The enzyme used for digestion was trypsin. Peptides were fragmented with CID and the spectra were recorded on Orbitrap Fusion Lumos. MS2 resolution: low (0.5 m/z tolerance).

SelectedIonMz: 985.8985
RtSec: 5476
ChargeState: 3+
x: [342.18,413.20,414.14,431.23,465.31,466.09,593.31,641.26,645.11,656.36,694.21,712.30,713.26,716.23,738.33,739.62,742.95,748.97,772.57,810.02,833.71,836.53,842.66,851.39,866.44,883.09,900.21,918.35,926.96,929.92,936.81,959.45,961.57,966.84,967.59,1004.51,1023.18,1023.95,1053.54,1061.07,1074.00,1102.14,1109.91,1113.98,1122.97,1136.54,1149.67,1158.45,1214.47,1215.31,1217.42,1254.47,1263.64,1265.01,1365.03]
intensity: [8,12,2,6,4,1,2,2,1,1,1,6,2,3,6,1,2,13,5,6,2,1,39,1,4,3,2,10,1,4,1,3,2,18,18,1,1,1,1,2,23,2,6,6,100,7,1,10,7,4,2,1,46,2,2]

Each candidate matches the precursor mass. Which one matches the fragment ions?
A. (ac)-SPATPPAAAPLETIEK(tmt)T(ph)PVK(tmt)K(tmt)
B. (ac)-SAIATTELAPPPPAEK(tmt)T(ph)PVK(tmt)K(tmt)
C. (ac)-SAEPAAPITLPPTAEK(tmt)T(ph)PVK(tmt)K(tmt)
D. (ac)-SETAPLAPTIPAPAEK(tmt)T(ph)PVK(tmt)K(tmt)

D - (ac)-SETAPLAPTIPAPAEK(tmt)T(ph)PVK(tmt)K(tmt).

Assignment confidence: fairly confident
Peak identities: 342.18 b3-H2O, 413.20 b4-H2O, 414.14 b4-H2O M+1, 431.23 b4, 465.31 y4++, 641.26 b6, 712.30 b7, 713.26 b7 M+1, 748.97 y14+++, 772.57 y15+++, 842.66 y17+++, 866.44 y18+++, 883.09 y9++, 918.35 y11-H3PO4++ or y10++, 929.92 y4, 966.84 y11++, 1074.00 y14-H3PO4++ or y13++, 1122.97 y14++, 1158.45 y15++, 1214.47 y17-H3PO4++, 1263.64 y17++